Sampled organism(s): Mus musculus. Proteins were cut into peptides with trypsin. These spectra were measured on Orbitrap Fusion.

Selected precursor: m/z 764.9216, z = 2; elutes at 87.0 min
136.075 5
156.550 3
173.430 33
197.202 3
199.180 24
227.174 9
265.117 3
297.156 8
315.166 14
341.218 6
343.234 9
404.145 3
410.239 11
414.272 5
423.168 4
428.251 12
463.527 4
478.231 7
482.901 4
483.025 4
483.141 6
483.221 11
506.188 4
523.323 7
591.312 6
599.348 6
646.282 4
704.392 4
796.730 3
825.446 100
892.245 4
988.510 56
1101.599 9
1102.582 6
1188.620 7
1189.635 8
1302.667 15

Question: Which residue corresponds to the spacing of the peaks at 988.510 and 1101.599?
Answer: Gap of 113.089 observed, consistent with residue mass 113.084 for leucine or isoleucine (L/I).

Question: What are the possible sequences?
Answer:
1. LINSLYPEGQAPVK, 0.99

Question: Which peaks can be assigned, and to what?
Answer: y3 (343.23); y4 (414.27); y6 (599.35); y8 (825.45); y9 (988.51); y10 (1101.60); y11 (1188.62); y12 (1302.67); b2 (227.17); b3 (341.22); b4 (428.25); b6 (704.39); b4-H2O (410.24); b5-H2O (523.32); a2 (199.18); int. QAP (297.16); int. INS (315.17); int. NSLY (478.23); int. PEGQA (483.22); immonium Y (136.08)

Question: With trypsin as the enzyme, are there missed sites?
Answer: No missed cleavages.

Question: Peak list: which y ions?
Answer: y3, y4, y6, y8, y9, y10, y11 and y12.

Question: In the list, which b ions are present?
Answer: b2, b3, b4 and b6.